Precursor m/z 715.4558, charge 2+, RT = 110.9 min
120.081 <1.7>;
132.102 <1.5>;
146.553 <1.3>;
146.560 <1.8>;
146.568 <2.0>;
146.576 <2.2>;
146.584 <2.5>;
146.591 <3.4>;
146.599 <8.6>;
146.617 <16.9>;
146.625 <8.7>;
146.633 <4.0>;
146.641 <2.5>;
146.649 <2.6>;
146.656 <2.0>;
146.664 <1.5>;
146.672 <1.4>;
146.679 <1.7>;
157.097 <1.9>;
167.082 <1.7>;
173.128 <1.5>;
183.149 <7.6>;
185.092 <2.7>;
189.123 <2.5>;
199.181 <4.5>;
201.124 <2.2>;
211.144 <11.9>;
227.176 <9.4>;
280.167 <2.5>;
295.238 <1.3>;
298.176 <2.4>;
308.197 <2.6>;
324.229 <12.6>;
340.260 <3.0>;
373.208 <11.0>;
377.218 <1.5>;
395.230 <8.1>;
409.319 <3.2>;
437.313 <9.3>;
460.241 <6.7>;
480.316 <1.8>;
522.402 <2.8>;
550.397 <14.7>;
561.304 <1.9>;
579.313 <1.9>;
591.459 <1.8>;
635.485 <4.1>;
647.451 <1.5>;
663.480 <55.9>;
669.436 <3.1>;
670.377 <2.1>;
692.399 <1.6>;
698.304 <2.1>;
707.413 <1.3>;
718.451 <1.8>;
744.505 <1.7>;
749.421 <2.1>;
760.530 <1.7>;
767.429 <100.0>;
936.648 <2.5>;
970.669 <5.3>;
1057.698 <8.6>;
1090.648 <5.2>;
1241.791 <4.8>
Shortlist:
1. LLLPLLPPLSPSLG (secure, 99%)
Molecular formula: C70H120N14O17 | Monoisotopic mass: 1428.8956 Da | Precursor mass error: +1.0 ppm | Share of listed intensity explained: 78% | Cleavages seen: 9 of 13 | Source protein: Insulin-like growth factor-binding protein-like 1 (IGFBPL1, Q8WX77) | Measured neutral mass: 1428.897 Da | Order taken from the database: P8-L9, P11-S12, L13-G14
Peak labels:
120.081 <1.7> <unassigned>;
132.102 <1.5> <unassigned>;
146.553 <1.3> <unassigned>;
146.560 <1.8> <unassigned>;
146.568 <2.0> <unassigned>;
146.576 <2.2> <unassigned>;
146.584 <2.5> <unassigned>;
146.591 <3.4> <unassigned>;
146.599 <8.6> <unassigned>;
146.617 <16.9> <unassigned>;
146.625 <8.7> <unassigned>;
146.633 <4.0> <unassigned>;
146.641 <2.5> <unassigned>;
146.649 <2.6> <unassigned>;
146.656 <2.0> <unassigned>;
146.664 <1.5> <unassigned>;
146.672 <1.4> <unassigned>;
146.679 <1.7> <unassigned>;
157.097 <1.9> <internal SP-CO>;
167.082 <1.7> <internal SP-H2O>;
173.128 <1.5> <internal LS-CO>;
183.149 <7.6> <internal LP-CO>;
185.092 <2.7> <internal SP>;
189.123 <2.5> <y2>;
199.181 <4.5> <a2>;
201.124 <2.2> <internal LS>;
211.144 <11.9> <internal LP>;
227.176 <9.4> <b2>;
280.167 <2.5> <internal PLS-H2O>;
295.238 <1.3> <unassigned>;
298.176 <2.4> <internal PLS>;
308.197 <2.6> <internal LPP>;
324.229 <12.6> <internal LLP>;
340.260 <3.0> <b3>;
373.208 <11.0> <y4>;
377.218 <1.5> <unassigned>;
395.230 <8.1> <internal PPLS>;
409.319 <3.2> <a4>;
437.313 <9.3> <b4>;
460.241 <6.7> <y5>;
480.316 <1.8> <unassigned>;
522.402 <2.8> <a5>;
550.397 <14.7> <b5>;
561.304 <1.9> <unassigned>;
579.313 <1.9> <internal PPLSPS>;
591.459 <1.8> <unassigned>;
635.485 <4.1> <a6>;
647.451 <1.5> <unassigned>;
663.480 <55.9> <b6>;
669.436 <3.1> <unassigned>;
670.377 <2.1> <y7>;
692.399 <1.6> <unassigned>;
698.304 <2.1> <unassigned>;
707.413 <1.3> <unassigned>;
718.451 <1.8> <unassigned>;
744.505 <1.7> <unassigned>;
749.421 <2.1> <y8-H2O>;
760.530 <1.7> <b7>;
767.429 <100.0> <y8>;
936.648 <2.5> <unassigned>;
970.669 <5.3> <b9>;
1057.698 <8.6> <b10>;
1090.648 <5.2> <y11>;
1241.791 <4.8> <b12>

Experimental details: Organism: Homo sapiens. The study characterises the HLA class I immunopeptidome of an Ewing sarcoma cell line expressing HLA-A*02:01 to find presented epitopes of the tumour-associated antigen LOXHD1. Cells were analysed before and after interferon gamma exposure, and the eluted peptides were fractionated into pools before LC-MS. Experimental condition: run type: fraction series; strain: SK-N-MC expressing HLA-A*02:01; material: cells; health: Ewing sarcoma; treatment: untreated; extract: HLA class I peptides (bb7.2 immunoprecipitation); fraction: 9. Note that the peptides were measured with no protease digestion. Acquisition instrument: Orbitrap Fusion.